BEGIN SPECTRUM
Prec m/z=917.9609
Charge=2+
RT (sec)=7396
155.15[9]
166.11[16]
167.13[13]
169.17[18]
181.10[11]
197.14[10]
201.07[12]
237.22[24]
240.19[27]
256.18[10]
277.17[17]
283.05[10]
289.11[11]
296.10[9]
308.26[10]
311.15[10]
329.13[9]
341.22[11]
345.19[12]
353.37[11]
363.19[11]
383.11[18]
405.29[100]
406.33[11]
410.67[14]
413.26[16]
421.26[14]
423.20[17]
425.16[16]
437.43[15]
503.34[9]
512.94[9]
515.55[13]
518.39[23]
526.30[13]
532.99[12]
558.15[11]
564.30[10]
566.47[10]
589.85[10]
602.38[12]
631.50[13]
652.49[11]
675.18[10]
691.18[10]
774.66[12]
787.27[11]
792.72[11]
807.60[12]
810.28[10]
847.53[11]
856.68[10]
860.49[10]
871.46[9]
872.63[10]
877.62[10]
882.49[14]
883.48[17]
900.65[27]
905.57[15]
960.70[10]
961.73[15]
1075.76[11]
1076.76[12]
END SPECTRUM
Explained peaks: 405.29 (y4) | 237.22 (y2) | 518.39 (y5) | 166.11 (y1) | 905.57 (b8) | 406.33 (y4 13C) | 1075.76 (b10) | 308.26 (y3) | 564.30 (b5)
Matches:
  AFEDTLDLIGIEIPAAM(ox): 99%
Formula: C82H131N17O28S | Explained intensity: 24% | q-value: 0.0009 | From protein: Arginine--tRNA ligase (argS, Q9RRC4) | Location: 593-609 | Organism: Deinococcus radiodurans | Measured neutral mass: 1833.907 Da | Stretches of unproven order: A1-T5, L6-L8, I9-G10, I11-E12

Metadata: The proteins underwent trypsin digestion. Fragmentation used: HCD. MS2 resolution: low (0.5 m/z tolerance).